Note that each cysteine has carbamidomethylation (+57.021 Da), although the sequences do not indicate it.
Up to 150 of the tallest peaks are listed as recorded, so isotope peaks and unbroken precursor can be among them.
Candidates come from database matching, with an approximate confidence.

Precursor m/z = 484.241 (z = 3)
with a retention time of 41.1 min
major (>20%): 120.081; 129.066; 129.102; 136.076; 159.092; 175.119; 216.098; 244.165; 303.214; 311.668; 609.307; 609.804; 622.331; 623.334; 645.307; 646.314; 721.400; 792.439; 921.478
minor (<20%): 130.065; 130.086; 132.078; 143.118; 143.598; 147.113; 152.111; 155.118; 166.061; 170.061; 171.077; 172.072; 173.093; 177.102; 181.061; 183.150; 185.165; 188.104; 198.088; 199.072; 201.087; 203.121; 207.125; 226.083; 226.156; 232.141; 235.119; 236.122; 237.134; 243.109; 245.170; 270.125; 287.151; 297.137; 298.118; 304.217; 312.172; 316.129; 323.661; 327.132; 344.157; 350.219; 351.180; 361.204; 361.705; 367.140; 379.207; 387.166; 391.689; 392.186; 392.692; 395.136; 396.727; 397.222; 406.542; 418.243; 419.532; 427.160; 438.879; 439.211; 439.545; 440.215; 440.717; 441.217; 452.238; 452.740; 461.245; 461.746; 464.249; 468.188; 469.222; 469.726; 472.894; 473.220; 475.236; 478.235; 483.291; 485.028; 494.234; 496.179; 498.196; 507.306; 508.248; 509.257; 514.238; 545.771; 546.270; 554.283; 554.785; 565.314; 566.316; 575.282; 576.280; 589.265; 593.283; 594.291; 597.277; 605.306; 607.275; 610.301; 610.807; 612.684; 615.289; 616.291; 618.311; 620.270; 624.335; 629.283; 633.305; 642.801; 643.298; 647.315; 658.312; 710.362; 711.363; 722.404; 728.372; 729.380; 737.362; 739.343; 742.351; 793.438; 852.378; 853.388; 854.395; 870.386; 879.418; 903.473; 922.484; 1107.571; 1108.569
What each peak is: y1 at 175.119 | y2 at 303.214 | y2^2+ at 152.111 | y3 at 418.243 | y4 at 565.314 | y5 at 622.331 | y5^2+ at 311.668 | y6 at 721.400 | y6^2+ at 361.204 | y7 at 792.439 | y7^2+ at 396.727 | y8 at 921.478 | y8^2+ at 461.245 | y9 at 1107.571 | y9^2+ at 554.283 | y10^2+ at 618.311 | b2 at 216.098 | b3 at 344.157 | y2-NH3^2+ at 143.598 | y5-NH3 at 605.306 | y8-H2O at 903.473 | y8-H2O^2+ at 452.238 | y9-NH3^2+ at 545.771 | y10-H2O^2+ at 609.307 | y10-NH3^2+ at 609.804 | b2-H2O at 198.088 | b2-NH3 at 199.072 | b3-NH3 at 327.132 | a2 at 188.104 | precursor-H2O^3+ at 478.235 | internal EA-CO at 173.093 | internal EA at 201.087 | internal NQ at 243.109 | internal WE-H2O at 298.118 | internal WE at 316.129 | internal WEA at 387.166 | Imm-F at 120.081 | Imm-W at 159.092 | y2 isotope at 304.217 | y5^2+ isotope at 312.172 | y6^2+ isotope at 361.705 | y8-H2O^2+ isotope at 452.740 | y8^2+ isotope at 461.746 | y9-NH3^2+ isotope at 546.270 | y9^2+ isotope at 554.785 | y4 isotope at 566.316 | y10-NH3^2+ isotope at 610.301 | y10-NH3^2+ 2nd isotope at 610.807 | y5 isotope at 623.334 | y5 2nd isotope at 624.335 | y6 isotope at 722.404 | y7 isotope at 793.438 | y8 isotope at 922.484 | y9 isotope at 1108.569
Match: TNQWEAVGFDKR - 0.99
Modifications: none
Elemental formula: C64H95N19O20
Theoretical neutral mass: 1449.7001 Da
Bond coverage: 10 of 11
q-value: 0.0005
Protein match: Complement C3 (LOC127354389, A0A8C4HN87)
Residues: 1015-1026
Species: Dicentrarchus labrax
Order not fixed by the main ion series: T1-N2

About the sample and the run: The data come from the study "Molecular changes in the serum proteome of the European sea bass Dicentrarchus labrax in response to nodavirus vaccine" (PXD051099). The sample under study is from Dicentrarchus labrax. Experimental condition: material: blood serum. enzyme=trypsin. Data were collected on Orbitrap Exploris 480.